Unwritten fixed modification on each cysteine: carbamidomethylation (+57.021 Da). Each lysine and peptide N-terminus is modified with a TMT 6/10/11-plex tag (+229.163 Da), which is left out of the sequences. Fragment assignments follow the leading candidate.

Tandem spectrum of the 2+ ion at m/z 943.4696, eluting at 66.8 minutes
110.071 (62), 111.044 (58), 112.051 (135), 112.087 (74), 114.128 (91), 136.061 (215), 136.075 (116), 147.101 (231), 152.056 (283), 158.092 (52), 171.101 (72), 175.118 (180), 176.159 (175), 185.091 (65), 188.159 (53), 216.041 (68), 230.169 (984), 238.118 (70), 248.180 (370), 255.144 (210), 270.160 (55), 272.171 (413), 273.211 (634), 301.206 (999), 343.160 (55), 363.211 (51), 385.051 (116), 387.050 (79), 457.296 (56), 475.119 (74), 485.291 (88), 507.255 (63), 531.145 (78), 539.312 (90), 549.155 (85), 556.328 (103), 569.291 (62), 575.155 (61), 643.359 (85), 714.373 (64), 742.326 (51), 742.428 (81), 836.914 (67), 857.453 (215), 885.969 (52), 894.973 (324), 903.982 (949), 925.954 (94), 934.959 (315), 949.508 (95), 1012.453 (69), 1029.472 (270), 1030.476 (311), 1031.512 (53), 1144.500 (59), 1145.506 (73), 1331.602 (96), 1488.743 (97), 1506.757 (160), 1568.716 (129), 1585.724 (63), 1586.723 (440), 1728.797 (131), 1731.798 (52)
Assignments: imm. R-NH3 at 112.087; imm. Y at 136.075; y1-NH3 at 158.092; y1 at 175.118; imm. Y(ph) at 216.041; tag ion at 230.169; y2-NH3 at 255.144; y2 at 272.171; a1 at 273.211; b1 at 301.206; int(PSAS) at 343.160; a3 at 457.296; b3 at 485.291; b4 at 556.328; b5 at 643.359; y5 at 742.326; b6 at 742.428; b7 at 857.453; y8-NH3 at 1012.453; y8 at 1029.472; y8 M+1 at 1030.476; b9 at 1031.512; y9 at 1144.500; y9 M+1 at 1145.506; y14 at 1585.724
Best candidate: APSASVDSSLY[Phospho]NLPR
Probability: 0.99
Modified residues: phosphorylation on Y11 | Theoretical neutral mass: 1884.9185 Da | Precursor mass error: +3.2 ppm | Share of listed intensity explained: 48% | Bond coverage: 10 of 14 | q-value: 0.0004 | From protein: GRB2-associated-binding protein 1 (GAB1, Q13480) | Residues: 249-263 | Organism: Homo sapiens | Precursor neutral mass: 1884.925 Da | Order not fixed by the main ion series: P2-S3, Y11-L13

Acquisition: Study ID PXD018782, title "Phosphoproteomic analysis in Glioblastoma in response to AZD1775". Sample organism: Homo sapiens. The sample: strain: patient-derived xenograft line GBM12; material: glioblastoma xenograft tumour tissue; health: glioblastoma; method: TMT5plex labelling. Proteins were proteolysed with trypsin. Fragmentation: HCD.